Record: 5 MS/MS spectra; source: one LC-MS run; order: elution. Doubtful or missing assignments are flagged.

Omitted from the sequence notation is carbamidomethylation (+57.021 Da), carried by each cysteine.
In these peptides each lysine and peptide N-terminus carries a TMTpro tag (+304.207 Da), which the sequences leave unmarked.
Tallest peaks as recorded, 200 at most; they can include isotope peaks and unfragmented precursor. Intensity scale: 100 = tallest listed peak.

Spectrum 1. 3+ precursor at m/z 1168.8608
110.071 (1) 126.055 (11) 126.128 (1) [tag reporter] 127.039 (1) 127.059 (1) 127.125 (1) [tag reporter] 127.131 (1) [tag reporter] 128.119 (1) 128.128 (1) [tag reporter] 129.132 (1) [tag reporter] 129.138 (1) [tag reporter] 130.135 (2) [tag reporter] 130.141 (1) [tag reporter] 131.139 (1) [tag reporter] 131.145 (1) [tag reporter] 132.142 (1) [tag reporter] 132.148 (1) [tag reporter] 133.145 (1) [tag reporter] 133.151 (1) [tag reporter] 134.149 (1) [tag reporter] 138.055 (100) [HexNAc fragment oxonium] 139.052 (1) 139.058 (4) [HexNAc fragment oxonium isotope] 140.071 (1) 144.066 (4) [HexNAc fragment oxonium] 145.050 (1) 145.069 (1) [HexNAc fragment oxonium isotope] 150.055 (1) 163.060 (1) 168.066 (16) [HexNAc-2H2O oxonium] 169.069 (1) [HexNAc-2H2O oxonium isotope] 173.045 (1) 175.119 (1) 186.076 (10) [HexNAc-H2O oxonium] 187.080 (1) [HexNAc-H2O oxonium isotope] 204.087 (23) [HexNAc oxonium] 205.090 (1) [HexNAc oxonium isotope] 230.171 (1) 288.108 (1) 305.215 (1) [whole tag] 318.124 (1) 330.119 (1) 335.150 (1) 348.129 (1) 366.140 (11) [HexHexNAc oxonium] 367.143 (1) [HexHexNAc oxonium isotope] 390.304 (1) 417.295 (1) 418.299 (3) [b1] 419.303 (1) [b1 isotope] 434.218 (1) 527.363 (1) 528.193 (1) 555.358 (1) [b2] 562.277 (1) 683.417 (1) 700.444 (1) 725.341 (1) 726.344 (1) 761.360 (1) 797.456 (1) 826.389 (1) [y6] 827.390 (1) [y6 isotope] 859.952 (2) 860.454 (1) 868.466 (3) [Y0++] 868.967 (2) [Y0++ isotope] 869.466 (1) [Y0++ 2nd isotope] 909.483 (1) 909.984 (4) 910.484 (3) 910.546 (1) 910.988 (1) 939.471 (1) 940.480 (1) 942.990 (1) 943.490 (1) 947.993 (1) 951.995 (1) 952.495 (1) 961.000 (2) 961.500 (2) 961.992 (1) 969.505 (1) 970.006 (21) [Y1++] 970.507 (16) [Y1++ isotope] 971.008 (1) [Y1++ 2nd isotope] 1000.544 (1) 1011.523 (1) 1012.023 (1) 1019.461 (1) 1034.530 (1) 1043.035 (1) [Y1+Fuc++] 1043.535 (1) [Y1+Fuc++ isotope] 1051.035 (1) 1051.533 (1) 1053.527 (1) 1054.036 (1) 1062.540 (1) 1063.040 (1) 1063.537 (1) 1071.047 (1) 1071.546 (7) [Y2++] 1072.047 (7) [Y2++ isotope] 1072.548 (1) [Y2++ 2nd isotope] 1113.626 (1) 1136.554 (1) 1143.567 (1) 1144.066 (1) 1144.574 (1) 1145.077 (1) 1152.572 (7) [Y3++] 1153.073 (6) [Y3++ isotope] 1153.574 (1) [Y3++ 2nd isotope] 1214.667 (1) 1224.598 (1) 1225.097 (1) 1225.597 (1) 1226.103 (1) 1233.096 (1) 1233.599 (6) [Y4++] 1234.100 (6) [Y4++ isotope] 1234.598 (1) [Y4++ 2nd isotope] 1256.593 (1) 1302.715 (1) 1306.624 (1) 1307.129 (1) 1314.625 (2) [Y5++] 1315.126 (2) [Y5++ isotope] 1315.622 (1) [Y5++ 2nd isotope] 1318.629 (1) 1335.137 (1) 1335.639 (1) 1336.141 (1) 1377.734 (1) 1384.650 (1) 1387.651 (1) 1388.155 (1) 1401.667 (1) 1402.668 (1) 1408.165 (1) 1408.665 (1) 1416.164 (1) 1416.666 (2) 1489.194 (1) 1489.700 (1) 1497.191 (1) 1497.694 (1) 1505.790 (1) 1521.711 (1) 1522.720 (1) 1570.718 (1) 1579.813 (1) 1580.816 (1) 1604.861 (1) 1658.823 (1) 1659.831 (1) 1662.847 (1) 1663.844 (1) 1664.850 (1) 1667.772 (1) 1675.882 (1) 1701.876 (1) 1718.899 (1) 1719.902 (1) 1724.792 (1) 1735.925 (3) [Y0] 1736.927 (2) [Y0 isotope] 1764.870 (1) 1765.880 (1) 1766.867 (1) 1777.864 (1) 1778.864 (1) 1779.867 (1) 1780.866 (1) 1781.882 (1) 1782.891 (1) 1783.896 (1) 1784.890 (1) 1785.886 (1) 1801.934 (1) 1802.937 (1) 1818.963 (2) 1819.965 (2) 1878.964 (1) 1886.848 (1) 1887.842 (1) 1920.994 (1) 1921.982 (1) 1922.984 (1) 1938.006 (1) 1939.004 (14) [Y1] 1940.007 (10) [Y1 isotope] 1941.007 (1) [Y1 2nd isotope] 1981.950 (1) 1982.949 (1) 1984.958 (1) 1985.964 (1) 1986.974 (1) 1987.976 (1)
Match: IHQN(HexNAc4Hex5Fuc1)ITYQVCR, 90%
Modifications: an N-glycan of composition HexNAc4Hex5Fuc1 on N4
Calculated mass: 3503.5555 Da
Backbone bonds with an ion: 3 of 10
Stretches of unproven order: Q3-I5, T6-R11

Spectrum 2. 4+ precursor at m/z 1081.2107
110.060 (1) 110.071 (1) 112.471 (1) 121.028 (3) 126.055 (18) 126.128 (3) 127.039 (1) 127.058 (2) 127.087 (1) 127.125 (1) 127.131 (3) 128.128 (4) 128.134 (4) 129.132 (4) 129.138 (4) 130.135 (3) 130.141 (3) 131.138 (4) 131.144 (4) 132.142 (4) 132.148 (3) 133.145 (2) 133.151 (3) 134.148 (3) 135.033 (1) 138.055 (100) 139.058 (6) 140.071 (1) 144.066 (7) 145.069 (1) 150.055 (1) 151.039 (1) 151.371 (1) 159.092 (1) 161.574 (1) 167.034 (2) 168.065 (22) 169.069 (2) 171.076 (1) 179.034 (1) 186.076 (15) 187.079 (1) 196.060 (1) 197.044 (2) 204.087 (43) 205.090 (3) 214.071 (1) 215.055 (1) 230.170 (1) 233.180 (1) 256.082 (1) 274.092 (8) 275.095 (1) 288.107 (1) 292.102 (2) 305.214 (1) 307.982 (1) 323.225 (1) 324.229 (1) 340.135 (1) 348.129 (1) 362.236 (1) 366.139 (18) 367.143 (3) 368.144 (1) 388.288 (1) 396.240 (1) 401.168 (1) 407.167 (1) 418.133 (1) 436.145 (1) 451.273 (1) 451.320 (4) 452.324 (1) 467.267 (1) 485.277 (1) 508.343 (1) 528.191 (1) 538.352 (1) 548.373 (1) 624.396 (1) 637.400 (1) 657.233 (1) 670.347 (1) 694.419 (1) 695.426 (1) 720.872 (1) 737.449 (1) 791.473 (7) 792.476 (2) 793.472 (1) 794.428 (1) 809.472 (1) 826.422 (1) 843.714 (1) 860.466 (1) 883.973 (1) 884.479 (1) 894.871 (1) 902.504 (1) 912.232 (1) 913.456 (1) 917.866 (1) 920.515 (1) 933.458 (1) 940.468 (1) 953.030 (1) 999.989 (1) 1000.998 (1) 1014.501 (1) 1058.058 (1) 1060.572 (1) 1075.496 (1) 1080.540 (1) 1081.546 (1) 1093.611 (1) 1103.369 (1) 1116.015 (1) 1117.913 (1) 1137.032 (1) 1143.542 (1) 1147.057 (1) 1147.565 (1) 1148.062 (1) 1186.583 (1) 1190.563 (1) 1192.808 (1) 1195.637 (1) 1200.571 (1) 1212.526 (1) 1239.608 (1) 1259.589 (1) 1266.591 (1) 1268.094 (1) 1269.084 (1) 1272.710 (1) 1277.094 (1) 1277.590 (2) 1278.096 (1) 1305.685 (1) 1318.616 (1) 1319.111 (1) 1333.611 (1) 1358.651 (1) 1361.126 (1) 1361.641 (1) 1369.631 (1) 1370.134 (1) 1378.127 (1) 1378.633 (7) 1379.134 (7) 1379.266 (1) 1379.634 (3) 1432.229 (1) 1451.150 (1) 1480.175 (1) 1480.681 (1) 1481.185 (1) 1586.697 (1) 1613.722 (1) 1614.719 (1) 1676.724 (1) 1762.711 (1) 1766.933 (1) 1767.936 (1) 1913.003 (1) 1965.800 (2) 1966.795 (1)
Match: no peptide assigned

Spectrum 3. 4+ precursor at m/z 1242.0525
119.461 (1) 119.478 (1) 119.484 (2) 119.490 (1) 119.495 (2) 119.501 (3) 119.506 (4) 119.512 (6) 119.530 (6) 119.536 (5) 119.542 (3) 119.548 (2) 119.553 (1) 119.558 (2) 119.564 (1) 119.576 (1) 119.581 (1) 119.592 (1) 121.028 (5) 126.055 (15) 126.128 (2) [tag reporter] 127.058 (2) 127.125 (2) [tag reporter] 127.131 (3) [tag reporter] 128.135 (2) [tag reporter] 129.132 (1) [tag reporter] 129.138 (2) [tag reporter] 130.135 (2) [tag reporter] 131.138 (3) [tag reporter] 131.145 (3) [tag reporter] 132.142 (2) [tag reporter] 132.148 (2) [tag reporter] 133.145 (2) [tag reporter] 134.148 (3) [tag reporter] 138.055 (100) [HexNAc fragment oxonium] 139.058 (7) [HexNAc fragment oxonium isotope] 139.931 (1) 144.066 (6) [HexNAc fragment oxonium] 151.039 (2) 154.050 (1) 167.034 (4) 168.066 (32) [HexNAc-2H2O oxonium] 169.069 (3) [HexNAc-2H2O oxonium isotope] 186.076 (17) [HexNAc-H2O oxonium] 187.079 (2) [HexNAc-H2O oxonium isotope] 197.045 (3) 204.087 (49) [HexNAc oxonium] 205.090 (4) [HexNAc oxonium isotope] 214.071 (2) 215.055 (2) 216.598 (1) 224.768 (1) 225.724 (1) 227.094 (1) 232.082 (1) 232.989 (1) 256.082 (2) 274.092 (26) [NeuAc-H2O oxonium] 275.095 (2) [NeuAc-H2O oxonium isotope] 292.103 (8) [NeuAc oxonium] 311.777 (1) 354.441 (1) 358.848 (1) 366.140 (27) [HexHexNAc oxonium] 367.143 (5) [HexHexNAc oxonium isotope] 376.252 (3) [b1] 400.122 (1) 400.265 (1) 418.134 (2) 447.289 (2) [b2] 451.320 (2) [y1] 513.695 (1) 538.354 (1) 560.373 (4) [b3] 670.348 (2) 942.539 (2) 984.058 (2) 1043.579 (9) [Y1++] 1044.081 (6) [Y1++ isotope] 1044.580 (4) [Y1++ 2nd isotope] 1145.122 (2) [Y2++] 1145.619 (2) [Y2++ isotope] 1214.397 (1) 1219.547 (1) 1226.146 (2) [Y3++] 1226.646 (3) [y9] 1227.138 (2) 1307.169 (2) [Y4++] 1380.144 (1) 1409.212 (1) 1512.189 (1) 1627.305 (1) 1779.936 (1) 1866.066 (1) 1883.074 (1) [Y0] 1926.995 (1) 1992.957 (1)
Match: AAIPSALDTNSSK, glycosylated (about 3082 Da of glycan, composition uncertain), 90%

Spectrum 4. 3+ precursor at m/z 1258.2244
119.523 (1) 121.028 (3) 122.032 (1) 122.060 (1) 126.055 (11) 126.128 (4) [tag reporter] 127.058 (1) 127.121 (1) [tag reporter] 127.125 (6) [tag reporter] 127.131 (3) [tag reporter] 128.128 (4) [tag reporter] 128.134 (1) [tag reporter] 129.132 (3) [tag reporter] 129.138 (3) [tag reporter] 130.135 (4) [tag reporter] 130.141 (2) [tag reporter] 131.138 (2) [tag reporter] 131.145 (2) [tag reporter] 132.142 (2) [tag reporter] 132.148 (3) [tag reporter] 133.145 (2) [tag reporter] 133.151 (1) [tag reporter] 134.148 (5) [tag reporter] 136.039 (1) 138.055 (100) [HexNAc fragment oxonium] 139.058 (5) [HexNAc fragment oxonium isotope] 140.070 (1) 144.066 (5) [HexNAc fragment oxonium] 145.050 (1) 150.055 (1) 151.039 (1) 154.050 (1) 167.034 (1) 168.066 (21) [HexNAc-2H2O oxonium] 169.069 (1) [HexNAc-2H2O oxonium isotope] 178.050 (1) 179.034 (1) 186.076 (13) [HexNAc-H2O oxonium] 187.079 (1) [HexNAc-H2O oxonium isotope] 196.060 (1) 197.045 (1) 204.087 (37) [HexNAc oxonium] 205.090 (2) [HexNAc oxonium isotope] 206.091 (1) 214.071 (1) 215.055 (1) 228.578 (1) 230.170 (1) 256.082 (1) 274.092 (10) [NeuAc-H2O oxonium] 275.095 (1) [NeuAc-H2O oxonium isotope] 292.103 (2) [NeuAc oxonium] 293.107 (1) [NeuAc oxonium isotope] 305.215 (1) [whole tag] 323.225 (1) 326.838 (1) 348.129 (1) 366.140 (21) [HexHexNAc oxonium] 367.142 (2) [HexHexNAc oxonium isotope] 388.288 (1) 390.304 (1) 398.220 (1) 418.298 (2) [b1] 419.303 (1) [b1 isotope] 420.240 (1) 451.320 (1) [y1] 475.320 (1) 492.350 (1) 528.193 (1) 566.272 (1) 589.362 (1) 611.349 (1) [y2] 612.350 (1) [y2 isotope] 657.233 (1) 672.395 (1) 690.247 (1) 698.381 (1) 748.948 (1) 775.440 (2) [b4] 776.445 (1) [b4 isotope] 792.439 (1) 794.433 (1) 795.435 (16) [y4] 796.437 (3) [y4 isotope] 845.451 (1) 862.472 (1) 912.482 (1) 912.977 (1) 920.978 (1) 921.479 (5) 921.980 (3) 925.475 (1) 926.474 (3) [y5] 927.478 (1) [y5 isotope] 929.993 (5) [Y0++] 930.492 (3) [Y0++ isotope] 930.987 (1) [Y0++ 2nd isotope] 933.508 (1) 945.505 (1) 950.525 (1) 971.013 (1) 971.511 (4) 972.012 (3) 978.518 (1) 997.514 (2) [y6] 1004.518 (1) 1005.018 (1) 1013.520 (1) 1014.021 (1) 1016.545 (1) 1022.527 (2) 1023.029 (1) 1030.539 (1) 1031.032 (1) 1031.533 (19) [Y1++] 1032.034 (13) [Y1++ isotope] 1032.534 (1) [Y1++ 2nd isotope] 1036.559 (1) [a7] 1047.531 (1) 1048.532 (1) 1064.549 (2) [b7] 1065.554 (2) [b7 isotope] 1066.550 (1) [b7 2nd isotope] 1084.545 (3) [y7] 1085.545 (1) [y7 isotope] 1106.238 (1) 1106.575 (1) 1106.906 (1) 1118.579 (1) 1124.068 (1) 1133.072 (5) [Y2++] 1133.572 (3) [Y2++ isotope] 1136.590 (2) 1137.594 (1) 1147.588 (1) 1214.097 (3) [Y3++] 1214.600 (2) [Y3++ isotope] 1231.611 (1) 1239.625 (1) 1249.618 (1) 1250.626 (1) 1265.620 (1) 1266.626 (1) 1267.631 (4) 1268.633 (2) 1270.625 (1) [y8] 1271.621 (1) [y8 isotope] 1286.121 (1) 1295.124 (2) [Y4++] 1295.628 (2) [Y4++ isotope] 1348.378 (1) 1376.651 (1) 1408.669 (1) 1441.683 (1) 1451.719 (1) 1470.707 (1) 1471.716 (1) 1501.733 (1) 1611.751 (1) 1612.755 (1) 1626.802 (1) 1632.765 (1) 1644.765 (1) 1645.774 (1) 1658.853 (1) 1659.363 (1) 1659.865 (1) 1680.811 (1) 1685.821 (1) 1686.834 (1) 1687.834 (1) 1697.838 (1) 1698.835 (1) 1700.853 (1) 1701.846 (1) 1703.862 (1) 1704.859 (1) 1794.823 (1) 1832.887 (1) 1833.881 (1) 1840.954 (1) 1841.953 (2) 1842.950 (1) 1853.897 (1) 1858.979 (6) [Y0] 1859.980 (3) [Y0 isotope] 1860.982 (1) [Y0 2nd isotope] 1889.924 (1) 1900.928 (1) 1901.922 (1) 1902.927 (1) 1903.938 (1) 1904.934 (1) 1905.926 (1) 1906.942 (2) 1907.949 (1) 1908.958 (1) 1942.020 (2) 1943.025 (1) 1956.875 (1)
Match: LGN(HexNAc4Hex5NeuAc1)WSAMPSCK, 90%
Modifications: an N-glycan of composition HexNAc4Hex5NeuAc1 on N3
Calculated mass: 3771.6497 Da
Backbone bonds with an ion: 8 of 10
Stretches of unproven order: G2-N3, P8-S9

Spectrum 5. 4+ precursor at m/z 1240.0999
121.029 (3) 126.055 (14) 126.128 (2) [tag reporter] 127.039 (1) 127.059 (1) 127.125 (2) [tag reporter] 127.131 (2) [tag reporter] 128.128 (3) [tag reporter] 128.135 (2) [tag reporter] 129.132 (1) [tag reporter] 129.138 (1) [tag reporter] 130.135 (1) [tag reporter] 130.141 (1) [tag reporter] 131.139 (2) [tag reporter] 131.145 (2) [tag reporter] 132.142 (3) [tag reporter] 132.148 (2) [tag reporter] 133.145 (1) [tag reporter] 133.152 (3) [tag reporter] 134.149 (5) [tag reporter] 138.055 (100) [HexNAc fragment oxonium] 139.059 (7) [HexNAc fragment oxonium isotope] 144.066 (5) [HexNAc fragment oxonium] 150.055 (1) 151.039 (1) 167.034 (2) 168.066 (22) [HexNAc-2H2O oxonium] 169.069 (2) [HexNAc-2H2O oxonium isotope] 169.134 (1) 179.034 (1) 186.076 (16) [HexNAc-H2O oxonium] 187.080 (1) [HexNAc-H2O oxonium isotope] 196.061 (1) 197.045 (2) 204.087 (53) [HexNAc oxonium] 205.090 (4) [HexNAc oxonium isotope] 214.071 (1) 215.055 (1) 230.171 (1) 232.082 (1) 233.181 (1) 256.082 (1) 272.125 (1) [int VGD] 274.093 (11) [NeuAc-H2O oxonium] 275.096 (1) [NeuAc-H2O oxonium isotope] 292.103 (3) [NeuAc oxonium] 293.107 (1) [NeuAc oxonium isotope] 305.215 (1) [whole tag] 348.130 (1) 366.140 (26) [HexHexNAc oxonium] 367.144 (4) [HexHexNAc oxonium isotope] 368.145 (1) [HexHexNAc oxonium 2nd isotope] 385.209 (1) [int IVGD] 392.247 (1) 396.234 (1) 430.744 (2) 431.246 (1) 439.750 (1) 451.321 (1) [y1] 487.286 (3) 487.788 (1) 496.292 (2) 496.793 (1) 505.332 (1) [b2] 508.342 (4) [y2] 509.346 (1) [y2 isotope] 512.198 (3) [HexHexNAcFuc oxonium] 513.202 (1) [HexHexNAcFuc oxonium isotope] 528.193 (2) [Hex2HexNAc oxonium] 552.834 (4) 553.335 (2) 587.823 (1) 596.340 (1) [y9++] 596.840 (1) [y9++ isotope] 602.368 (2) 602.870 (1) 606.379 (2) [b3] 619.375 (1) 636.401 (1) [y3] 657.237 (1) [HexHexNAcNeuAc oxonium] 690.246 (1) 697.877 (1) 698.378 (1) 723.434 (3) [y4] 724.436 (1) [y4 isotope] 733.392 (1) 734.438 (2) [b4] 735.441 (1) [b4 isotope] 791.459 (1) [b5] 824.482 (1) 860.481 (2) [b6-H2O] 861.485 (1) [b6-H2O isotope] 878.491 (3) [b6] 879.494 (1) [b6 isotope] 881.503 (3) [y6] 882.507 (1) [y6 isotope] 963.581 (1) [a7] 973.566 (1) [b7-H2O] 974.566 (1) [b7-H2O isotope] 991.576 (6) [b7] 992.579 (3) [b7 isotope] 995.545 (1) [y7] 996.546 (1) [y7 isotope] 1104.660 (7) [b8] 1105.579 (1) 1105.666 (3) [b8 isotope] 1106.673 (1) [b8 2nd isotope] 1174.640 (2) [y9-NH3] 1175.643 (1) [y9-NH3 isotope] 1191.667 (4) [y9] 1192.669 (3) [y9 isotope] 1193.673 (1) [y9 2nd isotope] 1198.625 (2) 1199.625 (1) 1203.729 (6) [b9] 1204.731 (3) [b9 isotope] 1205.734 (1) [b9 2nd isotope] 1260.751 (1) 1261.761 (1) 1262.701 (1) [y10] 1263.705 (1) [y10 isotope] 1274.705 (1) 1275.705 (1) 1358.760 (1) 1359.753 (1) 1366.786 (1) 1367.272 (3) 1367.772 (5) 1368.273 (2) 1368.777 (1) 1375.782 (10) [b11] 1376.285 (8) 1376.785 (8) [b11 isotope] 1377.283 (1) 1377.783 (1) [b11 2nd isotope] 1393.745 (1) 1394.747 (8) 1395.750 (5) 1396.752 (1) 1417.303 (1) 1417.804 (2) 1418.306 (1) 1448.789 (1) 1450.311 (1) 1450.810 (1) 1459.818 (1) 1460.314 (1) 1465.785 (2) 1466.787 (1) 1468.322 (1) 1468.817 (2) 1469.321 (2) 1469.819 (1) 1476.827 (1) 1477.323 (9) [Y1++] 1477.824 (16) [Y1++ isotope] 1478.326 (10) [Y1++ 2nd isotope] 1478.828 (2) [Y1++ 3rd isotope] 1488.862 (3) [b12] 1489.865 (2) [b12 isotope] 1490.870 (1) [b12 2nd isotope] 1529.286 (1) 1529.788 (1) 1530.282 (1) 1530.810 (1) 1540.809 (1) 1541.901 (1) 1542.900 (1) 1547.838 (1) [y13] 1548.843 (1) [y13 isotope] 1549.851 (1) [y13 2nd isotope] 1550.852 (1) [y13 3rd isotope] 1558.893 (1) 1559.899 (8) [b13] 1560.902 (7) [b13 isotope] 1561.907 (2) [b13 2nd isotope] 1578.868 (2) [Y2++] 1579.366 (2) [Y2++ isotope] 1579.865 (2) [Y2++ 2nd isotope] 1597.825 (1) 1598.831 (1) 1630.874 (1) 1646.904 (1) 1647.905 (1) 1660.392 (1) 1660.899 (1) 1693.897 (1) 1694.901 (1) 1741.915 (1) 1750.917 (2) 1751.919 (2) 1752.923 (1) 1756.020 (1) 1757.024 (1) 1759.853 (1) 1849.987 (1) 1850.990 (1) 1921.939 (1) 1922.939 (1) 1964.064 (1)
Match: SLTQGSLIVGDLAPVNGTSQGK, glycosylated (about 2206 Da of glycan, composition uncertain), taking the precursor as the M+1 isotope peak, 90%

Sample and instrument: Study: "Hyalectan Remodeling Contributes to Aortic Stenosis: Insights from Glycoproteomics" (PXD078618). The sample under study is from Homo sapiens. Glycoproteomic profiling of human aortic valve leaflets to study extracellular matrix and proteoglycan (hyalectan) remodeling in calcific aortic valve disease. Control valves from transplant donors were compared with noncalcified and calcified regions of diseased valves, multiplexed by TMTpro labelling with a pooled reference channel. The sample: material: aortic valve leaflet; extract: guanidine HCl extract, glycopeptide enriched (HILIC-Z); multiplexed groups: control valve, noncalcified and calcified regions of diseased valve, pooled reference. The enzyme used for digestion was trypsin. Fragmentation was carried out by HCD, with Orbitrap Ascend as the instrument.